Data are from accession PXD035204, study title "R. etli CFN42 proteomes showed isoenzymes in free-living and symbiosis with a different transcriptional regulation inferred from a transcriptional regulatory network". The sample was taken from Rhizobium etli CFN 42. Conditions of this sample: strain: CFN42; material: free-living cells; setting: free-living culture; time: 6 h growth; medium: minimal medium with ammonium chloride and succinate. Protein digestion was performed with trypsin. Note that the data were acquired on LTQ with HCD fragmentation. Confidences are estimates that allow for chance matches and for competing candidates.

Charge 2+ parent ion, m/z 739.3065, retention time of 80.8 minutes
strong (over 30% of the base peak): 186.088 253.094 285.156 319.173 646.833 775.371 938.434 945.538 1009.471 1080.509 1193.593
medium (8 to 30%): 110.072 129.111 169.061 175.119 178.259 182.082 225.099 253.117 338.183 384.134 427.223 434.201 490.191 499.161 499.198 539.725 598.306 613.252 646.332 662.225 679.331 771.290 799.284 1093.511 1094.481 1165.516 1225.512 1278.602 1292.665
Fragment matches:
182.08	y1 +Y
253.12	y2 +A
679.33	y6
1094.48	y9 +DYH
253.09	b2 +DH
384.13	b3 +M
499.16	b4 +D
662.23	b5 +Y
799.28	b6 +H
499.20	b8^2+ +PT
613.25	b10^2+ +VE
490.19	b8-18^2+
539.73	b9-18^2+
225.10	a2
771.29	a6
110.07	imm. H
Proposed peptide: DHMDYHPTVEAY (confidence 99%)
Modifications: none
Molecular formula: C65H88N16O22S
Calculated mass: 1476.5980 Da
Mass error: +0.3 ppm
Bonds covered: 8 of 11
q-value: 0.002
From protein: UDP-N-acetylmuramoyl-L-alanyl-D-glutamate--2,6-diaminopimelate ligase (murE, Q2K6B6)
Protein positions: 224-235
Precursor neutral mass: 1476.598 Da
Order not shown by the fragments: D1-H2, P7-T8, V9-E10